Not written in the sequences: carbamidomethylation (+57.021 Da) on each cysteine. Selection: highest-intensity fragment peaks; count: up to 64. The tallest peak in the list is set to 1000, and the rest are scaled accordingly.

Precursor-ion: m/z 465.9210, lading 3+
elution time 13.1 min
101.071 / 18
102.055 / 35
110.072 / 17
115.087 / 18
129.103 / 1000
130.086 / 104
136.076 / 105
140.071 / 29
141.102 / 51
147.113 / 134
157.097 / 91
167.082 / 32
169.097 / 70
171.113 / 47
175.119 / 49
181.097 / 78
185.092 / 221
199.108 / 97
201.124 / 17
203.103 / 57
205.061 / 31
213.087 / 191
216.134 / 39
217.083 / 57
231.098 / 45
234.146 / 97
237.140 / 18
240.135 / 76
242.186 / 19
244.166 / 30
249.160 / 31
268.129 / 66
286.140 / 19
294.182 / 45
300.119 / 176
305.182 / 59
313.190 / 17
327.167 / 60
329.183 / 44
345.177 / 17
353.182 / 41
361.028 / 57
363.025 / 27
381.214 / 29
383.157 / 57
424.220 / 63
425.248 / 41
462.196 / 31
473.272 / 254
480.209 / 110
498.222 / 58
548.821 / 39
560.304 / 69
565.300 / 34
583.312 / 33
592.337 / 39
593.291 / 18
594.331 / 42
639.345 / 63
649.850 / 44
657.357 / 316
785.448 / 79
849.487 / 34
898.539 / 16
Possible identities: {"PDSPTIKPSPAASK": 0.99}
Calculated monoisotopic mass: 1394.7405 Da
Intensity explained: 78%
Bonds covered: 11 of 13
Precursor neutral mass: 1394.741 Da
Residues whose order the peaks leave open: P4-T5, P10-A11
Fragment annotation: 129.10 y1-H2O, 130.09 y1-NH3, 141.10 int(PA-CO), 147.11 y1, 169.10 int(PA), 171.11 int(PT-CO), 181.10 int(PT-H2O), 185.09 a2, 199.11 int(PT), 213.09 b2, 216.13 y2-H2O, 234.15 y2, 237.14 y5^2, 240.14 int(PAA), 242.19 int(IK), 268.13 int(SPT-H2O), 286.14 int(SPT), 300.12 b3, 305.18 y3, 313.19 int(KPS), 327.17 int(SPAA), 329.18 y7^2, 353.18 int(PSPA), 424.22 int(PSPAA), 473.27 y5, 480.21 b5-H2O, 498.22 b5, 548.82 y11^2, 560.30 y6, 592.34 y12^2, 593.29 b6-H2O, 639.35 y7-H2O, 649.85 y13^2, 657.36 y7, 785.45 y8, 898.54 y9

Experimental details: The analysed material came from Homo sapiens. Fragmentation mode: HCD.